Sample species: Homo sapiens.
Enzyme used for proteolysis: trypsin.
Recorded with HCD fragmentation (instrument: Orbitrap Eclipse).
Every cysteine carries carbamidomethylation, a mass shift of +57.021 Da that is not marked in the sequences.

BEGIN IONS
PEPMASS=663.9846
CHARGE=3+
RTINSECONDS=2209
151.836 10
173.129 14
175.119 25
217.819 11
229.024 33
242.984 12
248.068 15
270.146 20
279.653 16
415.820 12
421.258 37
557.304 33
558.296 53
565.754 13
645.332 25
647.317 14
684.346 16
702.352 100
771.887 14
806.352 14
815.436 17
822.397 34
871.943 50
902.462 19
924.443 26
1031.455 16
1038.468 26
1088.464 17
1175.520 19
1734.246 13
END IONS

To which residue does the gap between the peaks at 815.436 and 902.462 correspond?
The gap equals 87.026 and corresponds to serine (S), which has a residue mass of 87.032.

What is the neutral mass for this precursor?
It comes to 1988.932 Da, via (m/z − 1.00728) × 3.

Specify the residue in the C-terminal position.
Arginine (R)

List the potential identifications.
SCSIDRSPGAGSLGSPASQR - almost certain, 99%

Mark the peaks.
175.119 = y1 | 248.068 = b2 | 279.653 = y5(2+) | 558.296 = y5 | 645.332 = y6 | 684.346 = y7-H2O | 702.352 = y7 | 771.887 = y16(2+) | 806.352 = b7 | 815.436 = y8 | 871.943 = y18(2+) | 902.462 = y9 | 1031.455 = b10 | 1088.464 = b11 | 1175.520 = b12

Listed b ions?
b2, b7, b10, b11 and b12.

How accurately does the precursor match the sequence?
The error is -0.7 ppm relative to the theoretical m/z of 663.9851.